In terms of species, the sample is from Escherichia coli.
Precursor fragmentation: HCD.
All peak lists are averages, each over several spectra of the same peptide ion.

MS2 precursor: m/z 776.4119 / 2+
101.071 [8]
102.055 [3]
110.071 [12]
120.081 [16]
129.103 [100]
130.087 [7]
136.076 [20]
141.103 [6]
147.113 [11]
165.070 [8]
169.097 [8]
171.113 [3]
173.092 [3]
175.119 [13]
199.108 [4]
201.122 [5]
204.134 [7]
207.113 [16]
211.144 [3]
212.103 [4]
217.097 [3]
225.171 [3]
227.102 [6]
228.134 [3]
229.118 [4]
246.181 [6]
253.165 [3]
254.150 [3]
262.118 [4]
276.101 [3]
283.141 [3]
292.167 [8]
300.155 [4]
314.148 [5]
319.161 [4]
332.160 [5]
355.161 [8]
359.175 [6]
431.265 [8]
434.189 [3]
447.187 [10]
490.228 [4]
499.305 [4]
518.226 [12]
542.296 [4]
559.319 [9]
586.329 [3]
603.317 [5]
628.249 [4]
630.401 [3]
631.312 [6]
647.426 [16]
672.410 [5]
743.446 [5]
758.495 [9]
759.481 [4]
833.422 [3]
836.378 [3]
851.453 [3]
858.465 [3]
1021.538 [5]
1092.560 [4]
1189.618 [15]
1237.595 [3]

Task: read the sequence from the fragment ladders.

The precursor at m/z 776.4119 with charge 2+ has a neutral mass of 1550.809 Da.

y ladder, read from the C-terminal end, beginning with water plus a proton (19.018):
y1 147.113: +128.095 = K
y2 246.181: +99.068 = V
y4 431.265: +185.084 = a mass that would fit A + N, or G + Q
y5 559.319: +128.054 = Q
y6 672.410: +113.091 = L/I
y7 743.446: +71.036 = A
y8 858.465: +115.019 = D
y9 1021.538: +163.073 = Y
y10 1092.560: +71.022 = A
y11 1189.618: +97.058 = P
Delta (MH+ - last y): 362.20 = an unassigned stretch

Sequence with mass gaps: [362.20 Da]PAYDALQ[185.084 Da]VK. Each L may be isoleucine.

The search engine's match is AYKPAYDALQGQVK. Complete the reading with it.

The gap of 362.20 is AYK, calculated 362.195.
The gap of 185.084 is GQ, calculated 185.080.
Peptide mass: 1550.809 Da (calculated).

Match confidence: very strong
Assignments: y1-H2O at 129.103 | Imm-Y at 136.076 | a2 at 207.113 | y11 at 1189.618 | int. PAYDA at 518.226 | y1 at 147.113 | int. PAYD at 447.187 | y5 at 559.319 | Imm-Q at 101.071 | y4 at 431.265 | y1-NH3 at 130.087 | int. PAYDAL at 631.312 | y2 at 246.181 | int. PAY at 332.160 | y7 at 743.446 | y6 at 672.410 | int. QGQ at 314.148 | y9 at 1021.538 | y10 at 1092.560 | y5-NH3 at 542.296 | int. DAL at 300.155 | y8 at 858.465 | y11-H2O++ at 586.329 | b2-H2O at 217.097